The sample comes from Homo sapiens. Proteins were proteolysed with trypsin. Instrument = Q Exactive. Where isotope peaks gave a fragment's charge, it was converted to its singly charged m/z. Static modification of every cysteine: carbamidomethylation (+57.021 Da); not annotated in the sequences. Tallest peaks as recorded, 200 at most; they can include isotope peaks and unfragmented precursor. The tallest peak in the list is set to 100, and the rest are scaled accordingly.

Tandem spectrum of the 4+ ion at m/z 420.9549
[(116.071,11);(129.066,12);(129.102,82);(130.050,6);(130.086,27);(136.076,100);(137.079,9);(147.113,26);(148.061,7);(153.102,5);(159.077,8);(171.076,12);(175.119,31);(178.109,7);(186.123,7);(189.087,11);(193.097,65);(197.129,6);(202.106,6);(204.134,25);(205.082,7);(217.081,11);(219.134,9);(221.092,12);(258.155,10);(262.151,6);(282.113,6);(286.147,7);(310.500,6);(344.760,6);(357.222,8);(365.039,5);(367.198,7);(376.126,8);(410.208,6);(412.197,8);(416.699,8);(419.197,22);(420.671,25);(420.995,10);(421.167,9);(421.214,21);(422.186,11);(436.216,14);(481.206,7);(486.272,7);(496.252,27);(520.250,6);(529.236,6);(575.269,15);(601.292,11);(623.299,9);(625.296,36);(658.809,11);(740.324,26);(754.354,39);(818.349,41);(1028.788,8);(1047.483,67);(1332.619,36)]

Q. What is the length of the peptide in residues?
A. Residues: 14.

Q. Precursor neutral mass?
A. By the relation M = (m/z − 1.00728) × 4, M is 1679.790 Da.

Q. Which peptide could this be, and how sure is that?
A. KGYSPTHREEEYGK [99%]

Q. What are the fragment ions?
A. 136.076 (imm(Y)), 129.102 (y1-H2O), 1047.483 (y8), 193.097 (internal GY-CO), 754.354 (b7-NH3), 1332.619 (y11), 130.086 (y1-NH3), 147.113 (y1), 204.134 (y2), 436.216 (b4), 221.092 (internal GY), 137.079 (imm(Y) iso1), 623.299 (y10^2+), 416.699 (precursor-NH3^4+), 367.198 (y3), 186.123 (b2), 520.250 (b9-NH3^2+)

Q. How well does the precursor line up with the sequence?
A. The computed m/z is 420.9549; the error is therefore +0.1 ppm.